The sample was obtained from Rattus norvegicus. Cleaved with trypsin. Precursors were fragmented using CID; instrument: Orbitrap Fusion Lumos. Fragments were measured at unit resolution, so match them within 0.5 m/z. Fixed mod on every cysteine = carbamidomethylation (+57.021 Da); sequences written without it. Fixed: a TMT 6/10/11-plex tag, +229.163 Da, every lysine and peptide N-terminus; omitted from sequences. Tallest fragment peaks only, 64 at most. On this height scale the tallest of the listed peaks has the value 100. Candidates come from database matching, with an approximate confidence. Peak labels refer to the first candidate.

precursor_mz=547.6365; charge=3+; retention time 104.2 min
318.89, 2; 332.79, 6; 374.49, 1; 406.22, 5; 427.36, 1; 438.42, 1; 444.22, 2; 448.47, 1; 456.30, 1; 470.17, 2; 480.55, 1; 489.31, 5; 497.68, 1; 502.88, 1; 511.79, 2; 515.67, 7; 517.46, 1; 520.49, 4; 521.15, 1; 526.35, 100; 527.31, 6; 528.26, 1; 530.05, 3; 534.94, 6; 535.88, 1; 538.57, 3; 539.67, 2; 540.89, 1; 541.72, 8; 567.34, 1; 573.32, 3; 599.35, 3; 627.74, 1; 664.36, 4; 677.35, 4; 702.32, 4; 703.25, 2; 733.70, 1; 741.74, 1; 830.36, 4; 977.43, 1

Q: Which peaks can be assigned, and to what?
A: 541.72 is precursor-H2O³⁺ | 534.94 is b7²⁺ | 332.79 is b4²⁺ | 489.31 is y8²⁺ | 406.22 is b5²⁺ | 664.36 is b4 | 702.32 is y6 | 830.36 is y7 | 677.35 is b10²⁺ | 573.32 is y5 | 599.35 is b8²⁺ | 444.22 is y4 | 703.25 is y6 M+1 | 977.43 is y8

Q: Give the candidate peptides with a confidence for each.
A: LLAHM(+15.99)QEEGVIR (firm, 99%)

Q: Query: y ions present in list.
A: y4, y5, y6, y7 and y8.

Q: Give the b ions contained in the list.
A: b4, b5, b7, b8 and b10.

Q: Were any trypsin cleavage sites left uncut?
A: It has none.

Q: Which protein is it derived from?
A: Phosphoenolpyruvate carboxykinase, cytosolic [GTP] (Pck1, P07379), residues 56 to 67.